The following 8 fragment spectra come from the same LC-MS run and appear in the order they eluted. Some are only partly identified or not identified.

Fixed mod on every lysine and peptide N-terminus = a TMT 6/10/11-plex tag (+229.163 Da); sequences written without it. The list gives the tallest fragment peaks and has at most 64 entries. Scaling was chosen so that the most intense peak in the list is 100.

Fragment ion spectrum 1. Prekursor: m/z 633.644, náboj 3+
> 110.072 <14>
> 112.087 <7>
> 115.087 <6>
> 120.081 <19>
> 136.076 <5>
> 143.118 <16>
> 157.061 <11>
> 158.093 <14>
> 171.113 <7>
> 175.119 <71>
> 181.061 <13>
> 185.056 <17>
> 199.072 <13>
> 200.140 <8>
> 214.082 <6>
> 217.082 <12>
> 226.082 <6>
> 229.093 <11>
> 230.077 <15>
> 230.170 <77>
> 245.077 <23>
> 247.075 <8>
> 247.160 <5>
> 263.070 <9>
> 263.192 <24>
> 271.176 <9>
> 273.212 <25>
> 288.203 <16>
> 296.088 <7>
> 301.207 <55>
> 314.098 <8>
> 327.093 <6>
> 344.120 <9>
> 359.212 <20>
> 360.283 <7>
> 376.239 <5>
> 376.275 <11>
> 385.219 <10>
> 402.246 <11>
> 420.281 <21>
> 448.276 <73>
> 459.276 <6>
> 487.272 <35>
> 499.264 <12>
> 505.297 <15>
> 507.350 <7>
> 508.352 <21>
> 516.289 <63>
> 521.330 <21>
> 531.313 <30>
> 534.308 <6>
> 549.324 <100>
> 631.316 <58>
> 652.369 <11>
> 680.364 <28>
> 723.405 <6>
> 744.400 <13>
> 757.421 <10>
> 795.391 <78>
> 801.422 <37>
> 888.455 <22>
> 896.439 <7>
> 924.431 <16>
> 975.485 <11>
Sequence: AFTMDESSGLDNNIR 99%
Mods: only the fixed ones; Monoisotopic mass: 1897.9043 Da; Bond coverage: 14 of 14; Observed mass: 1897.910 Da
Peak assignments:
> 110.072 <14> [n/a]
> 112.087 <7> [Imm-R-NH3]
> 115.087 <6> [n/a]
> 120.081 <19> [Imm-F]
> 136.076 <5> [n/a]
> 143.118 <16> [int GL-CO]
> 157.061 <11> [n/a]
> 158.093 <14> [y1-NH3]
> 171.113 <7> [int GL]
> 175.119 <71> [y1]
> 181.061 <13> [n/a]
> 185.056 <17> [n/a]
> 199.072 <13> [int ES-H2O]
> 200.140 <8> [n/a]
> 214.082 <6> [n/a]
> 217.082 <12> [int ES]
> 226.082 <6> [n/a]
> 229.093 <11> [int NN]
> 230.077 <15> [int DN]
> 230.170 <77> [cleaved tag]
> 245.077 <23> [int DE]
> 247.075 <8> [int MD]
> 247.160 <5> [n/a]
> 263.070 <9> [n/a]
> 263.192 <24> [n/a]
> 271.176 <9> [y2-NH3]
> 273.212 <25> [a1]
> 288.203 <16> [y2]
> 296.088 <7> [n/a]
> 301.207 <55> [b1]
> 314.098 <8> [n/a]
> 327.093 <6> [n/a]
> 344.120 <9> [int DNN]
> 359.212 <20> [n/a]
> 360.283 <7> [n/a]
> 376.239 <5> [n/a]
> 376.275 <11> [n/a]
> 385.219 <10> [y3-NH3]
> 402.246 <11> [y3]
> 420.281 <21> [a2]
> 448.276 <73> [b2]
> 459.276 <6> [n/a]
> 487.272 <35> [n/a]
> 499.264 <12> [y4-NH3]
> 505.297 <15> [n/a]
> 507.350 <7> [n/a]
> 508.352 <21> [n/a]
> 516.289 <63> [y4]
> 521.330 <21> [a3]
> 531.313 <30> [b3-H2O]
> 534.308 <6> [n/a]
> 549.324 <100> [b3]
> 631.316 <58> [y5]
> 652.369 <11> [a4]
> 680.364 <28> [b4]
> 723.405 <6> [n/a]
> 744.400 <13> [y6]
> 757.421 <10> [n/a]
> 795.391 <78> [b5]
> 801.422 <37> [y7]
> 888.455 <22> [y8]
> 896.439 <7> [a6]
> 924.431 <16> [b6]
> 975.485 <11> [y9]

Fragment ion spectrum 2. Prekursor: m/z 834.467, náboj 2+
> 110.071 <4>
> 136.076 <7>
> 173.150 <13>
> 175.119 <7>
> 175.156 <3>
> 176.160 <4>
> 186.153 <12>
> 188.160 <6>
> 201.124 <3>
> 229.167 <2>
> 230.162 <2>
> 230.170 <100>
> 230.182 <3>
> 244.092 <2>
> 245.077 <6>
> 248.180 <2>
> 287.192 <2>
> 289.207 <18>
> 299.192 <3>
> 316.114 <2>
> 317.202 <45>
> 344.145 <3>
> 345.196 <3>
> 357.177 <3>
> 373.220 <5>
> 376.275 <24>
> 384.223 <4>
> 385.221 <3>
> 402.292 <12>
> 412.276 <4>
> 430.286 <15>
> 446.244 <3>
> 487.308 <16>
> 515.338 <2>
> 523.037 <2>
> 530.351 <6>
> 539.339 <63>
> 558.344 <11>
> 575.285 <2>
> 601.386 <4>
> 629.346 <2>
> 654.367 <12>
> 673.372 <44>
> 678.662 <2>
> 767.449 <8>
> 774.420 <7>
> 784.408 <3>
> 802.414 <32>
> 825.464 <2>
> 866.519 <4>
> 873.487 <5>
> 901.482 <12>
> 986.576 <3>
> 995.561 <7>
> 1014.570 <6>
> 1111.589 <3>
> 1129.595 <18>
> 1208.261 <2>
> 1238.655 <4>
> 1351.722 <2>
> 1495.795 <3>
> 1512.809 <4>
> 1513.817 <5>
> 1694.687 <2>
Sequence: SLGADEVLDYK 98%
Mods: only the fixed ones; Monoisotopic mass: 1666.9183 Da; Bond coverage: 10 of 10; Observed mass: 1666.919 Da
Peak assignments:
> 110.071 <4> [n/a]
> 136.076 <7> [Imm-Y]
> 173.150 <13> [n/a]
> 175.119 <7> [n/a]
> 175.156 <3> [n/a]
> 176.160 <4> [n/a]
> 186.153 <12> [n/a]
> 188.160 <6> [n/a]
> 201.124 <3> [n/a]
> 229.167 <2> [n/a]
> 230.162 <2> [n/a]
> 230.170 <100> [cleaved tag]
> 230.182 <3> [n/a]
> 244.092 <2> [int GAD]
> 245.077 <6> [int DE]
> 248.180 <2> [n/a]
> 287.192 <2> [n/a]
> 289.207 <18> [a1]
> 299.192 <3> [n/a]
> 316.114 <2> [int ADE]
> 317.202 <45> [b1]
> 344.145 <3> [int DEV]
> 345.196 <3> [n/a]
> 357.177 <3> [int LGAD]
> 373.220 <5> [n/a]
> 376.275 <24> [y1]
> 384.223 <4> [n/a]
> 385.221 <3> [n/a]
> 402.292 <12> [a2]
> 412.276 <4> [b2-H2O]
> 430.286 <15> [b2]
> 446.244 <3> [n/a]
> 487.308 <16> [b3]
> 515.338 <2> [n/a]
> 523.037 <2> [n/a]
> 530.351 <6> [a4]
> 539.339 <63> [y2]
> 558.344 <11> [b4]
> 575.285 <2> [n/a]
> 601.386 <4> [n/a]
> 629.346 <2> [n/a]
> 654.367 <12> [y3]
> 673.372 <44> [b5]
> 678.662 <2> [n/a]
> 767.449 <8> [y4]
> 774.420 <7> [a6]
> 784.408 <3> [b6-H2O]
> 802.414 <32> [b6]
> 825.464 <2> [p-H2O^2]
> 866.519 <4> [y5]
> 873.487 <5> [a7]
> 901.482 <12> [b7]
> 986.576 <3> [a8]
> 995.561 <7> [y6]
> 1014.570 <6> [b8]
> 1111.589 <3> [b9-H2O]
> 1129.595 <18> [b9]
> 1208.261 <2> [n/a]
> 1238.655 <4> [y9]
> 1351.722 <2> [y10]
> 1495.795 <3> [n/a]
> 1512.809 <4> [n/a]
> 1513.817 <5> [n/a]
> 1694.687 <2> [n/a]

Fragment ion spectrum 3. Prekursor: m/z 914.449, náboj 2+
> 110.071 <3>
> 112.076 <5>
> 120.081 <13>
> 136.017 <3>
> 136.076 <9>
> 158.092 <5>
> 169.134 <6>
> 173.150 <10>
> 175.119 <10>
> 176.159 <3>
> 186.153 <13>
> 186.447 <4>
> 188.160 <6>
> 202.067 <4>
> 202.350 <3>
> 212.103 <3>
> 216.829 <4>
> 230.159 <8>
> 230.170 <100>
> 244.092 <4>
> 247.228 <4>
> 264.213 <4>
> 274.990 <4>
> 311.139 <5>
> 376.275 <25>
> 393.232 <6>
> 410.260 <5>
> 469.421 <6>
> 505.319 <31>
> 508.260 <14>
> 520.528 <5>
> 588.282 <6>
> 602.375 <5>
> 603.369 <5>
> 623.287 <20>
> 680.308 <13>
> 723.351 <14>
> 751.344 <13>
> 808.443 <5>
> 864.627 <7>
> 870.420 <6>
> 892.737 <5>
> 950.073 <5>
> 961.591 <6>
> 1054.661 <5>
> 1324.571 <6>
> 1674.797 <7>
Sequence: YDDGAFYFDEK 90%
Mods: only the fixed ones; Monoisotopic mass: 1826.8769 Da; Bond coverage: 7 of 10; Observed mass: 1826.883 Da
Peak assignments:
> 110.071 <3> [n/a]
> 112.076 <5> [n/a]
> 120.081 <13> [Imm-F]
> 136.017 <3> [n/a]
> 136.076 <9> [Imm-Y]
> 158.092 <5> [n/a]
> 169.134 <6> [n/a]
> 173.150 <10> [n/a]
> 175.119 <10> [n/a]
> 176.159 <3> [n/a]
> 186.153 <13> [n/a]
> 186.447 <4> [n/a]
> 188.160 <6> [n/a]
> 202.067 <4> [n/a]
> 202.350 <3> [n/a]
> 212.103 <3> [n/a]
> 216.829 <4> [n/a]
> 230.159 <8> [n/a]
> 230.170 <100> [cleaved tag]
> 244.092 <4> [int DGA]
> 247.228 <4> [n/a]
> 264.213 <4> [n/a]
> 274.990 <4> [n/a]
> 311.139 <5> [n/a]
> 376.275 <25> [y1]
> 393.232 <6> [b1]
> 410.260 <5> [n/a]
> 469.421 <6> [n/a]
> 505.319 <31> [y2]
> 508.260 <14> [b2]
> 520.528 <5> [n/a]
> 588.282 <6> [n/a]
> 602.375 <5> [n/a]
> 603.369 <5> [n/a]
> 623.287 <20> [b3]
> 680.308 <13> [b4]
> 723.351 <14> [a5]
> 751.344 <13> [b5]
> 808.443 <5> [n/a]
> 864.627 <7> [n/a]
> 870.420 <6> [n/a]
> 892.737 <5> [n/a]
> 950.073 <5> [n/a]
> 961.591 <6> [n/a]
> 1054.661 <5> [n/a]
> 1324.571 <6> [n/a]
> 1674.797 <7> [n/a]

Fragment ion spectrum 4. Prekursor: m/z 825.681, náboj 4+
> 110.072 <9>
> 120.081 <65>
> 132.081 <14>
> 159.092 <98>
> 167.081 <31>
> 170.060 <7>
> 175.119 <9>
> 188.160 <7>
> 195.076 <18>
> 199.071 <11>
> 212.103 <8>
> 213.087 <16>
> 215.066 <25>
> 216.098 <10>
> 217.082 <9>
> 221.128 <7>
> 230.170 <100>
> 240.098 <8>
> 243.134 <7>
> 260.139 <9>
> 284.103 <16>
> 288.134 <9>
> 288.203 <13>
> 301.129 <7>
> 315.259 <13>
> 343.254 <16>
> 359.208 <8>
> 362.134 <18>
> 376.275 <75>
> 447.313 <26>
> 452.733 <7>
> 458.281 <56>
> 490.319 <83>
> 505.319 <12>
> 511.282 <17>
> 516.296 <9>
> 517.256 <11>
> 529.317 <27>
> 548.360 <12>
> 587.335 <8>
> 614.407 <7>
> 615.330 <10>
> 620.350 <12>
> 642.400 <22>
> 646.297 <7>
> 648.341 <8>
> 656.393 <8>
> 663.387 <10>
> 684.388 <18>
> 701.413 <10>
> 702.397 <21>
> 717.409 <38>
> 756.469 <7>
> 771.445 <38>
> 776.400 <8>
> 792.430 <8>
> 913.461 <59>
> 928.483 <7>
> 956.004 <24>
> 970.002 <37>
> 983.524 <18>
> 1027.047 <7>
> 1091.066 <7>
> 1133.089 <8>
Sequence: no peptide assigned
Observed mass: 3298.695 Da

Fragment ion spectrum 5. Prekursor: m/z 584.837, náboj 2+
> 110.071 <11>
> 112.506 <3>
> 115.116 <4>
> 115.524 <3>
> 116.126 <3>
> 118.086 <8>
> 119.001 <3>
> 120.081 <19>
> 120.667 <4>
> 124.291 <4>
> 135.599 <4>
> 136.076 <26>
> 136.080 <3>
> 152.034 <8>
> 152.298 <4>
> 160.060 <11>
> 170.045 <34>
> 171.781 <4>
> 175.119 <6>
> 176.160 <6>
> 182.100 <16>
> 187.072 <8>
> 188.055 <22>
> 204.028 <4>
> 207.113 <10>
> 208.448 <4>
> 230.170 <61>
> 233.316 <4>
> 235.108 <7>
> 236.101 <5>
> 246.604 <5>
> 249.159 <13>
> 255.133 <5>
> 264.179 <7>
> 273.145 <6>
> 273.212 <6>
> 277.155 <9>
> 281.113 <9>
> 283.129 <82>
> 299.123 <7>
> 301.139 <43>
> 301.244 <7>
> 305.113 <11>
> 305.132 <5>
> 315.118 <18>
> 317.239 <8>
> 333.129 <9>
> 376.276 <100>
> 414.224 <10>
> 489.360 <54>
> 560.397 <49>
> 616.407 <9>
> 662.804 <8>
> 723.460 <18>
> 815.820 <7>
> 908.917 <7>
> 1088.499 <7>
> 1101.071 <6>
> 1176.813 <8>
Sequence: unknown
Observed mass: 1167.659 Da

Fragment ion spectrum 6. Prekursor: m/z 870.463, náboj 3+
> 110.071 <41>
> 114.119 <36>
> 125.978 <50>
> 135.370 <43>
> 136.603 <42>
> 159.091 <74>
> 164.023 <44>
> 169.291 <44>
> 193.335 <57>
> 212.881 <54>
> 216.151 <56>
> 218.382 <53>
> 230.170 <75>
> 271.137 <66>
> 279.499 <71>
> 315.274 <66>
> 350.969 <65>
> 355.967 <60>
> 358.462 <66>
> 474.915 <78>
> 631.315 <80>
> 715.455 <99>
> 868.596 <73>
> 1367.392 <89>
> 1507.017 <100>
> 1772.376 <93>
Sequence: unassigned
Observed mass: 2608.367 Da

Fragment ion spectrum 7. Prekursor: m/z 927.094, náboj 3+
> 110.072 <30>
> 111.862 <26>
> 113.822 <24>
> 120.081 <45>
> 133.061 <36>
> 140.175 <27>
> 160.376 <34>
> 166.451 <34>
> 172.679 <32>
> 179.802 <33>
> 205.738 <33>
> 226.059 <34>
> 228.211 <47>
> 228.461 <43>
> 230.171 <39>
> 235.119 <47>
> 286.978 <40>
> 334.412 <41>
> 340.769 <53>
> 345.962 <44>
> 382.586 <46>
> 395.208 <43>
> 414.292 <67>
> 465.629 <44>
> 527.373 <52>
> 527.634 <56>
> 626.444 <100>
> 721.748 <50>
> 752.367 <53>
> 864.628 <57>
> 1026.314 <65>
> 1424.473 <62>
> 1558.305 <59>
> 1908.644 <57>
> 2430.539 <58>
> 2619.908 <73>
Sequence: not identified
Observed mass: 2778.260 Da

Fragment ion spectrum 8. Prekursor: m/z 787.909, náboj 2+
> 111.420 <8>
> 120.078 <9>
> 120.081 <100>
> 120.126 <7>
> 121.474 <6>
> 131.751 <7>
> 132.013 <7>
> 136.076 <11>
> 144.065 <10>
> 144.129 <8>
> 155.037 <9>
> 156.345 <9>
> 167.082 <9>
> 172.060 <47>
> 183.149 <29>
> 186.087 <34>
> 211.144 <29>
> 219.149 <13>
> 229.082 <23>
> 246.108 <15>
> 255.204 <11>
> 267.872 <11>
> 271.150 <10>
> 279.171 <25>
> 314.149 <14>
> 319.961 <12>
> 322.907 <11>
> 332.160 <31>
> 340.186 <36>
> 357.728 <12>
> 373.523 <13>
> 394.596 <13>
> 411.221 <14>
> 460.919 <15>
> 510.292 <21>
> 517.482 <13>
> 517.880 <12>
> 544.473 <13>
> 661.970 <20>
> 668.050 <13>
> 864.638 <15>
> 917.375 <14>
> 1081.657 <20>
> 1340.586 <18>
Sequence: no peptide assigned
Observed mass: 1573.803 Da

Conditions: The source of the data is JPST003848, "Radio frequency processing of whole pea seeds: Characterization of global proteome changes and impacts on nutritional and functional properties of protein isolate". The sample analysed here came from Lathyrus oleraceus subsp. oleraceus. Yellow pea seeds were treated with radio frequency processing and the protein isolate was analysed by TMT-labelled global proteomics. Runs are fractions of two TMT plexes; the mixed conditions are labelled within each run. Recorded for this sample: material: seed protein isolate. Proteins were cut into peptides with trypsin. Spectra from Q Exactive, fragmentation method HCD.